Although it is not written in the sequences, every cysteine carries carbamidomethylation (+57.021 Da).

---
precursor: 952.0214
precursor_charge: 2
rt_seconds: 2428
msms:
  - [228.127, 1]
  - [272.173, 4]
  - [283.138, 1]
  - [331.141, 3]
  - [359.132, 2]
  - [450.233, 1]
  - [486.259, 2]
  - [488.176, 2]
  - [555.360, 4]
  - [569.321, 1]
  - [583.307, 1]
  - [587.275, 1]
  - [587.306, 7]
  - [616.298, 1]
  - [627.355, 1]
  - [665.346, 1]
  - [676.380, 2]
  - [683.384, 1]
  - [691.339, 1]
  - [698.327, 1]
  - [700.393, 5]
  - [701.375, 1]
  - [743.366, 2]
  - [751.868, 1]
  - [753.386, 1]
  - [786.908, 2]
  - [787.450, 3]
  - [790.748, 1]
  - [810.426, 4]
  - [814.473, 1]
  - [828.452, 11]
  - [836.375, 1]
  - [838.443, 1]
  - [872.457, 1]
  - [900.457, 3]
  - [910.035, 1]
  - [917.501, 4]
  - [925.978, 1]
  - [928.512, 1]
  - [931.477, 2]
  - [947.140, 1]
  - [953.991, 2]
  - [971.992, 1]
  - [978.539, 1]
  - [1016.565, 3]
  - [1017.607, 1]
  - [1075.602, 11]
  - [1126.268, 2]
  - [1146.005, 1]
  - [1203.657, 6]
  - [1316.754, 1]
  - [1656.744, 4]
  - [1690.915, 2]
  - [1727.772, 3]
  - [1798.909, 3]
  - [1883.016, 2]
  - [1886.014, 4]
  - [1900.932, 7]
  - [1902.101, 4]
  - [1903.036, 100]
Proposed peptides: {"LKDETLQPFFEGLLPR": "good"}
Modified residues: none | Formula: C89H139N21O25 | Calculated mass: 1902.0251 Da | Precursor error: +1.7 ppm | Intensity explained: 61% | Bonds covered: 7 of 15
Peak identities: parent 1903.036, b7 828.452, y9 1075.602, b5 587.306, y10 1203.657, b6 700.393, y5 555.360, y2 272.173, b4 486.259, y8 978.539, y11 1316.754

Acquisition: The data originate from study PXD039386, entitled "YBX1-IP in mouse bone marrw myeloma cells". Source species: Mus musculus. Sample details: material: bone marrow myeloma cells; treatment: immunoprecipitation with anti-YBX1 antibody; extract: YBX1 immunoprecipitate, in-gel trypsin digest. The protease here was trypsin. The spectra come from Q Exactive HF, and fragmentation was by CID.